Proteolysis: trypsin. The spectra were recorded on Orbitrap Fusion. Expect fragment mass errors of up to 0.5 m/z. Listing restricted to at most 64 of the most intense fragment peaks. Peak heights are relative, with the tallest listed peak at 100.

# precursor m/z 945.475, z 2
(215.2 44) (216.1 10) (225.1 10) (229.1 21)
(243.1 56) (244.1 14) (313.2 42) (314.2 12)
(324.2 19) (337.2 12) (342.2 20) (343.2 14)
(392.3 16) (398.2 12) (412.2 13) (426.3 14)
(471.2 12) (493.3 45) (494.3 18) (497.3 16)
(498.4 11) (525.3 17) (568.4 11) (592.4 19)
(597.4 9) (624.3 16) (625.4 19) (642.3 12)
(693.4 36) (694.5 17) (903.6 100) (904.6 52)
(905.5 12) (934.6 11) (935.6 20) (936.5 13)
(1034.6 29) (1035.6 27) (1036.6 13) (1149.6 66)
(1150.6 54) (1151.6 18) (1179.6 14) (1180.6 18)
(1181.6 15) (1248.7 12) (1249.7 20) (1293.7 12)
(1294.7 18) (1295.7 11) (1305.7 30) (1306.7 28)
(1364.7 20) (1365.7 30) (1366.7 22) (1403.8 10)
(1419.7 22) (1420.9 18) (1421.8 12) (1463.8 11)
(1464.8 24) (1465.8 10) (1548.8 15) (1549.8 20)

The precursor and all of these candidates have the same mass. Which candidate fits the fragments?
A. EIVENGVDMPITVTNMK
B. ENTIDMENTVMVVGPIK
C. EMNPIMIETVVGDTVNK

Result: A, EIVENGVDMPITVTNMK. Matched b and y ions per candidate: 15 for A, 1 for B and 1 for C.

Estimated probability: 99%
Peaks accounted for: 215.2 (a2); 225.1 (b2-H2O); 243.1 (b2); 324.2 (b3-H2O); 342.2 (b3); 392.3 (y3); 471.2 (b4); 493.3 (y4); 494.3 (y4 iso1); 568.4 (b5-NH3); 592.4 (y5); 624.3 (b6-H2O); 642.3 (b6); 693.4 (y6); 694.5 (y6 iso1); 903.6 (y8); 904.6 (y8 iso1); 1034.6 (y9); 1149.6 (y10); 1150.6 (y10 iso1); 1179.6 (b11-H2O); 1180.6 (b11-NH3); 1181.6 (b11-NH3 iso1); 1248.7 (y11); 1305.7 (y12); 1306.7 (y12 iso1); 1419.7 (y13); 1420.9 (y13 iso1); 1548.8 (y14)